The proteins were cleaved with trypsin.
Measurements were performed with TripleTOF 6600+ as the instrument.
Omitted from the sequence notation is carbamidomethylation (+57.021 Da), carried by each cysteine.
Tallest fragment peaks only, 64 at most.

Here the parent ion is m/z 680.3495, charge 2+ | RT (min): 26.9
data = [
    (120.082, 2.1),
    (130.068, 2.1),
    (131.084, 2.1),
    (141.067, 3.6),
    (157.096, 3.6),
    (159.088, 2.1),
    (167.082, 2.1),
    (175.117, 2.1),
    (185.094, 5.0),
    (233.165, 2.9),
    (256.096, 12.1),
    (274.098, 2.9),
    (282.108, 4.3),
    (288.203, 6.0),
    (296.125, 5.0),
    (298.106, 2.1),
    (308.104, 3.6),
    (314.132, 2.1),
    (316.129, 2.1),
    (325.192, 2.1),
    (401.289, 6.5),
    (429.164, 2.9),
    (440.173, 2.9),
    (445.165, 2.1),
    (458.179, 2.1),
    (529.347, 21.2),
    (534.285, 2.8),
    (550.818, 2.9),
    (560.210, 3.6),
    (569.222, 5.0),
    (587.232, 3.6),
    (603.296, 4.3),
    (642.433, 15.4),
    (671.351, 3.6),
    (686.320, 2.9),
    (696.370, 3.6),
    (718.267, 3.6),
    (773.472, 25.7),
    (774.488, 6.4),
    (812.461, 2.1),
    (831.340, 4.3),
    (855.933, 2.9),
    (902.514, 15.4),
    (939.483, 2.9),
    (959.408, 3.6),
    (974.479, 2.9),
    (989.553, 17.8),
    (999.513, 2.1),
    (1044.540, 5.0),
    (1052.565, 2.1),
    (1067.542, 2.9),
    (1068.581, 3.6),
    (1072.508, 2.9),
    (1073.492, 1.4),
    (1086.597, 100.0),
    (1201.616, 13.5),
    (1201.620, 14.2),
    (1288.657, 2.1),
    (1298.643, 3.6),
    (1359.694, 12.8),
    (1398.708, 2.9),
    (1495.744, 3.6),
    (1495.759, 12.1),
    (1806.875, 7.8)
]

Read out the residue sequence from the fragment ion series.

Charge 2+ and m/z 680.3495 put the neutral mass of the precursor at 1358.684 Da.

y ladder (C-terminus first), start = water + proton (19.018):
y1 175.117: +156.099 = R
y2 288.203: +113.086 = L/I
y3 401.289: +113.086 = L/I
y4 529.347: +128.058 = Q
y5 642.433: +113.086 = L/I
y6 773.472: +131.039 = M
y7 902.514: +129.042 = E
y8 989.553: +87.039 = S
y9 1086.597: +97.044 = P
y10 1201.620: +115.023 = D
y11 1288.657: +87.037 = S
The whole peptide (MH+) lies 71.03 above the last y ion, matching A

Series: b; read from: N-terminus; start: a proton (1.007):
b ion 274.098: +273.091 = a gap of unknown composition
b ion 587.232: +313.134 = a gap of unknown composition
b ion 718.267: +131.035 = M
b ion 831.340: +113.073 = L/I
b ion 959.408: +128.068 = Q
b ion 1072.508: +113.100 = L/I
From the last b ion up to MH+ less water: 269.17 = possibly L/I + R

Matched to ASDPSEMIQILR, 1358.686 Da calc. The ladders do not distinguish L from I.

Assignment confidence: 99%
Identified fragments:
m/z 141.067: b2-H2O
m/z 157.096: PS-CO internal
m/z 167.082: PS-H2O internal
m/z 175.117: y1
m/z 185.094: PS internal
m/z 256.096: b3-H2O
m/z 274.098: b3
m/z 288.203: y2
m/z 401.289: y3
m/z 429.164: DPSE internal
m/z 440.173: b5-H2O
m/z 529.347: y4
m/z 569.222: b6-H2O
m/z 587.232: b6
m/z 642.433: y5
m/z 671.351: precursor-H2O^2+
m/z 686.320: PSEMIQ internal
m/z 718.267: b7
m/z 773.472: y6
m/z 831.340: b8
m/z 902.514: y7
m/z 959.408: b9
m/z 989.553: y8
m/z 1068.581: y9-H2O
m/z 1072.508: b10
m/z 1086.597: y9
m/z 1201.620: y10
m/z 1288.657: y11
m/z 1359.694: precursor